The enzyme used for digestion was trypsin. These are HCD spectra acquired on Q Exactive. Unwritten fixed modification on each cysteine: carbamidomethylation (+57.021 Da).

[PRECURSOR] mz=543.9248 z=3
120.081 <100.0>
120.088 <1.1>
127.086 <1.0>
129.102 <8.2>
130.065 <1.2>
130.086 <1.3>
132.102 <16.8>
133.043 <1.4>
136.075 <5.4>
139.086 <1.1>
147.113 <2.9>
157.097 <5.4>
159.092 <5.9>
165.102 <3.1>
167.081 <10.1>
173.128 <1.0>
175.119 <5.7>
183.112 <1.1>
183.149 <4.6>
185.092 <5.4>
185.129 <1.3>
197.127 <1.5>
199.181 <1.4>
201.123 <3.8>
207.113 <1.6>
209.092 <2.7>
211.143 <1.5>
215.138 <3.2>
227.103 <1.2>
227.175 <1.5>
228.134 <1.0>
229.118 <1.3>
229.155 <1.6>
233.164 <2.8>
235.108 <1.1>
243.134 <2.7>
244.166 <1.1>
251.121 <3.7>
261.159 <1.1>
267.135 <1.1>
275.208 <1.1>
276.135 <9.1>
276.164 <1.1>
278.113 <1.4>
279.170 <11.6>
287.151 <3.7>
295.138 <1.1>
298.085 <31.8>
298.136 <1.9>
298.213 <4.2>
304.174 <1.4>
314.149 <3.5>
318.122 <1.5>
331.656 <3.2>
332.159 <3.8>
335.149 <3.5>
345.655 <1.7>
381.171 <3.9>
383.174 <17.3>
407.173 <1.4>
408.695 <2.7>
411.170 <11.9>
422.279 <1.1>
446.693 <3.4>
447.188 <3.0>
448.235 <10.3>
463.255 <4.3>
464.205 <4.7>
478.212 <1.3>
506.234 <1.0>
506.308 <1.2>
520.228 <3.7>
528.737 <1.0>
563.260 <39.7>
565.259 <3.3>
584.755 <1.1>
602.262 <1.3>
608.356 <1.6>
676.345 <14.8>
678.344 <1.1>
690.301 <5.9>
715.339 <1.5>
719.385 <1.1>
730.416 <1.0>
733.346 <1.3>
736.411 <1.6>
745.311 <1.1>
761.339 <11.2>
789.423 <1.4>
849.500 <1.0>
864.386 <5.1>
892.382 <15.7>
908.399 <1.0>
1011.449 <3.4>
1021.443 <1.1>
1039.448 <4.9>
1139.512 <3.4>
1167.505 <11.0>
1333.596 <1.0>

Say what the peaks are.
120.081 imm F, 132.102 y1, 133.043 imm C(cam), 157.097 internal-PS-CO, 167.081 internal-PS-H2O, 185.092 internal-PS, 207.113 internal-SF-CO, 209.092 internal-PE-H2O, 227.103 internal-PE, 235.108 internal-SF, 261.159 y2-H2O, 276.135 internal-FQ, 279.170 y2, 287.151 b2-NH3, 304.174 b2, 314.149 internal-PSF-H2O, 332.159 internal-PSF, 345.655 b5 2+, 381.171 b6 2+, 407.173 internal-MFQ, 446.693 b7 2+, 463.255 y4, 464.205 b3, 478.212 internal-AMFQ, 520.228 b8 2+, 690.301 b5, 733.346 a6, 761.339 b6, 864.386 a7, 892.382 b7, 1011.449 a8, 1021.443 b8-H2O, 1039.448 b8, 1139.512 a9, 1167.505 b9

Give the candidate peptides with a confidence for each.
1. FRCPEAMFQPSFL - firm

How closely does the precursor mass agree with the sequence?
+2.8 ppm, based on a calculated m/z of 543.9233.

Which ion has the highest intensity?
At m/z 120.081 the ion is imm F, which denotes the immonium ion of phenylalanine.